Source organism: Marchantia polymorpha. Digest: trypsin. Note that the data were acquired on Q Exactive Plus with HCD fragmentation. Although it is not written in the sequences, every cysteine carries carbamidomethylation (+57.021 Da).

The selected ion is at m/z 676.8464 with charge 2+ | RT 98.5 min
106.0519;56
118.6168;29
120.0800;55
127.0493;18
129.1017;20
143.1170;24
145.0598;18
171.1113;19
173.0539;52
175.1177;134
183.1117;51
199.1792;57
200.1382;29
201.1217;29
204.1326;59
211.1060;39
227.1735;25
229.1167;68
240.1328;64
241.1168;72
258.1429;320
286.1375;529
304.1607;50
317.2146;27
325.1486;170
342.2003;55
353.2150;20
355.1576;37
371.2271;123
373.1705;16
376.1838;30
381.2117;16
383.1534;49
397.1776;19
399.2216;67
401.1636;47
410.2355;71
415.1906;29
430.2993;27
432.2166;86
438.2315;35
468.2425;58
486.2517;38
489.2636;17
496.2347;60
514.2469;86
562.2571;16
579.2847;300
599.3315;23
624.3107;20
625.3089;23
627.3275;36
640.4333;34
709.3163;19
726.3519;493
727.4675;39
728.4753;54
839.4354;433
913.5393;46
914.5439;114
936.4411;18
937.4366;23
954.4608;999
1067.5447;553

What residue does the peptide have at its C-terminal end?
Arginine (R)

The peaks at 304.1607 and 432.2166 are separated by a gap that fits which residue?
The match is glutamine (Q): gap 128.0559, residue mass 128.0586.

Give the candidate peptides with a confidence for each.
N[Deamidated]GIIDLFFQER
Reliability: 99%

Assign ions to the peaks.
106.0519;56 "none"
118.6168;29 "none"
120.0800;55 "immonium F"
127.0493;18 "none"
129.1017;20 "none"
143.1170;24 "internal GI-CO"
145.0598;18 "a2"
171.1113;19 "internal GI"
173.0539;52 "b2"
175.1177;134 "y1"
183.1117;51 "none"
199.1792;57 "internal II-CO"
200.1382;29 "none"
201.1217;29 "internal ID-CO"
204.1326;59 "none"
211.1060;39 "none"
227.1735;25 "internal II"
229.1167;68 "internal ID"
240.1328;64 "none"
241.1168;72 "none"
258.1429;320 "a3"
286.1375;529 "b3"
304.1607;50 "y2"
317.2146;27 "none"
325.1486;170 "none"
342.2003;55 "internal IID"
353.2150;20 "none"
355.1576;37 "none"
371.2271;123 "a4"
373.1705;16 "none"
376.1838;30 "internal DLF"
381.2117;16 "b4-H2O"
383.1534;49 "none"
397.1776;19 "none"
399.2216;67 "b4"
401.1636;47 "none"
410.2355;71 "none"
415.1906;29 "y3-NH3"
430.2993;27 "none"
432.2166;86 "y3"
438.2315;35 "none"
468.2425;58 "none"
486.2517;38 "a5"
489.2636;17 "internal IDLF"
496.2347;60 "b5-H2O"
514.2469;86 "b5"
562.2571;16 "y4-NH3"
579.2847;300 "y4"
599.3315;23 "a6"
624.3107;20 "none"
625.3089;23 "none"
627.3275;36 "b6"
640.4333;34 "none"
709.3163;19 "none"
726.3519;493 "y5"
727.4675;39 "none"
728.4753;54 "none"
839.4354;433 "y6"
913.5393;46 "none"
914.5439;114 "none"
936.4411;18 "none"
937.4366;23 "y7-NH3"
954.4608;999 "y7"
1067.5447;553 "y8"